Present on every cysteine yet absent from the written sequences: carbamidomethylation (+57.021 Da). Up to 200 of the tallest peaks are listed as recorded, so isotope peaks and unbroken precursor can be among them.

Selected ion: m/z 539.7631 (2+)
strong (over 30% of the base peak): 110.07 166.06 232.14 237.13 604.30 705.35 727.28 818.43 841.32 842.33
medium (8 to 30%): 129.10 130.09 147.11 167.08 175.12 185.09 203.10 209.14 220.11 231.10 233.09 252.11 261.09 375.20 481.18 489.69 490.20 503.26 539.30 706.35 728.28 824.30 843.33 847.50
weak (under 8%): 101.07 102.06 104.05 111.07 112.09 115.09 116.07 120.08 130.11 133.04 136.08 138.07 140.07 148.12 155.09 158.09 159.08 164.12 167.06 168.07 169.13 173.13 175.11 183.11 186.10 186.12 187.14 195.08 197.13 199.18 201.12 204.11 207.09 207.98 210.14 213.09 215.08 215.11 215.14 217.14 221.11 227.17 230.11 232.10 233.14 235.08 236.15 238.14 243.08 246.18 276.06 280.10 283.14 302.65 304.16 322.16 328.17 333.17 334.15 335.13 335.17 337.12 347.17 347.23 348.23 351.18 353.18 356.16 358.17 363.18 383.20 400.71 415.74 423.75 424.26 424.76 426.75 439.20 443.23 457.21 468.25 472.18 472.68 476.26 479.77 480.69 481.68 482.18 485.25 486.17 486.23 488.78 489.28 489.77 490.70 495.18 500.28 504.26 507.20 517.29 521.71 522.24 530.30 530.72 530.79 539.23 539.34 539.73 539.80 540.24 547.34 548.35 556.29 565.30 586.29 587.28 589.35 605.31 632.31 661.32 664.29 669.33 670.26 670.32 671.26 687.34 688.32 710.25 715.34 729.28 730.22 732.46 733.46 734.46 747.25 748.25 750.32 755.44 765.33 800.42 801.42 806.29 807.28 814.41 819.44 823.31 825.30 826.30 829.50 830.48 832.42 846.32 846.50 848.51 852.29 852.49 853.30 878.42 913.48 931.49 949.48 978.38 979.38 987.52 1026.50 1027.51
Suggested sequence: EMLTTQAER
Confidence: 0.99
Alternative assignments: none
Modified residues: none; Chemical formula: C43H75N13O17S; Theoretical neutral mass: 1077.5125 Da; Cleavages seen: 8 of 8; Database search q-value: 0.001; Protein: Myosin regulatory light chain 2, ventricular/cardiac muscle isoform (MYL2, P10916); Precursor neutral mass: 1077.512 Da; Order not fixed by the main ion series: none
Peak assignments: y1+ at 175.12, y2+ at 304.16, y3+ at 375.20, y4+ at 503.26, y5+ at 604.30, y5++ at 302.65, y6+ at 705.35, y6++ at 353.18, y7+ at 818.43, y8+ at 949.48, b2+ at 261.09, y1-NH3+ at 158.09, y3-NH3+ at 358.17, y4-H2O+ at 485.25, y4-NH3+ at 486.23, y5-H2O+ at 586.29, y5-NH3+ at 587.28, y6-H2O+ at 687.34, y6-NH3+ at 688.32, y7-H2O+ at 800.42, y7-H2O++ at 400.71, b2-H2O+ at 243.08, b3-H2O+ at 356.16, b4-H2O+ at 457.21, a1+ at 102.06, a2+ at 233.09, immonium Q at 101.07, immonium M at 104.05, immonium R-NH3 at 112.09, y4+ 13C at 504.26, y5+ 13C at 605.31, y6+ 13C at 706.35, y7+ 13C at 819.44

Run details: The sample originates from Homo sapiens. Sample details: material: right atrium biopsy; clinical group: mitral valve regurgitation; fraction: 12. The protease here was trypsin. These are HCD spectra acquired on Q Exactive.